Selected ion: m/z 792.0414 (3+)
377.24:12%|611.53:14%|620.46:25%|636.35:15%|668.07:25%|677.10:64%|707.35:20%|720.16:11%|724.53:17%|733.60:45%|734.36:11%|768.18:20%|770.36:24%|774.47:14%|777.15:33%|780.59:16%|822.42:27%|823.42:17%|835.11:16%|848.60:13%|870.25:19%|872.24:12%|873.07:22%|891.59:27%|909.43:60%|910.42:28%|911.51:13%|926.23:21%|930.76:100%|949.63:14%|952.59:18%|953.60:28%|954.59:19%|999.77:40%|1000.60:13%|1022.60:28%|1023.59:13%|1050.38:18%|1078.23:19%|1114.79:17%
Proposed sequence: TMITDHPDAGSLLLSDAC[+57.0215]VTEK
Match probability: 99%
Modifications: carbamidomethylation on C18 | Molecular formula: C99H164N26O37S2 | Monoisotopic mass: 2373.1192 Da | Error: -7.1 ppm | Bond coverage: 9 of 21 | From protein: SM/Sec1-family protein (CHLRE_11g467699v5, A0A2K3D7R4) | Protein positions: 152-173 | Stretches of unproven order: T1-L12, C18-V19
Annotated peaks:
m/z 377.24: y3
m/z 636.35: y5
m/z 707.35: y6
m/z 822.42: y7
m/z 909.43: y8
m/z 1022.60: y9
m/z 620.46: b12++
m/z 677.10: b13++
m/z 733.60: b14++
m/z 777.15: b15++
m/z 870.25: b17++
m/z 999.77: b19++
m/z 1050.38: b20++
m/z 1114.79: b21++
m/z 611.53: b12-H2O++
m/z 823.42: y7 iso1
m/z 910.42: y8 iso1
m/z 1023.59: y9 iso1

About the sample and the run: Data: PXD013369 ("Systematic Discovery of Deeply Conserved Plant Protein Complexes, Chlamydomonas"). The origin of the sample is Chlamydomonas reinhardtii. Native lysis (liquid N2 grinding, freeze-thaw, NP40 buffer, sonication) or CelLytic PN nuclear extraction; SEC (BioSep-SEC-s4000) or mixed-bed ion exchange (PolyWAX-PolyWAX-PolyCAT); trypsin digestion (SP3 or in solution); C18 desalting; 75 min topspeed CID LC-MS/MS on Orbitrap Fusion or Fusion Lumos. The sample: run type: fraction series; strain: UTEX 2337 (cell wall-less); material: whole cells; extract: nuclear extract (CelLytic PN kit); method: size exclusion fractionation (BioSep-SEC-s4000), Orbitrap Fusion; fraction: 34. Digestion of the proteins employed trypsin. Expect fragment mass errors of up to 0.5 m/z.